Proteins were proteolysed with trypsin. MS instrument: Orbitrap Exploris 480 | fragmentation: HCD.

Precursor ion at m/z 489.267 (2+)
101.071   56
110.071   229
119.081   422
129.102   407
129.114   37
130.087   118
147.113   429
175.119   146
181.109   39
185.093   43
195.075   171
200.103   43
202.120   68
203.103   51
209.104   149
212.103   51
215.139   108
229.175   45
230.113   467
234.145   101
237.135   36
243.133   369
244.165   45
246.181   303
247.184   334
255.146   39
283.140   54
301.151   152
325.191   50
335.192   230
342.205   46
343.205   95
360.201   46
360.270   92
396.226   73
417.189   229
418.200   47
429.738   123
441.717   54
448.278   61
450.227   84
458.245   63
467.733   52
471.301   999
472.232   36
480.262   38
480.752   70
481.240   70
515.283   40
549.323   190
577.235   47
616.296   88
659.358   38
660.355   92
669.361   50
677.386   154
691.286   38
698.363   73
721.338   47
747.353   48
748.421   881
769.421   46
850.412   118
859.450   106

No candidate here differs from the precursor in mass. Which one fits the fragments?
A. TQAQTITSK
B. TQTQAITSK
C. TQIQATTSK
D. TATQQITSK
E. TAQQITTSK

Final answer: A, TQAQTITSK.

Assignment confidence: 99%
Fragment ions: Imm-Q at 101.071, y1-H2O at 129.102, y1-NH3 at 130.087, y1 at 147.113, a2 at 202.120, b2-H2O at 212.103, b2 at 230.113, y2 at 234.145, b3-H2O at 283.140, b3 at 301.151, y3 at 335.192, y8-H2O^2 at 429.738, y4 at 448.278, prec-H2O^2 at 480.262, prec-NH3^2 at 480.752, y5 at 549.323, y6-NH3 at 660.355, y6 at 677.386, y7 at 748.421, y8-NH3 at 859.450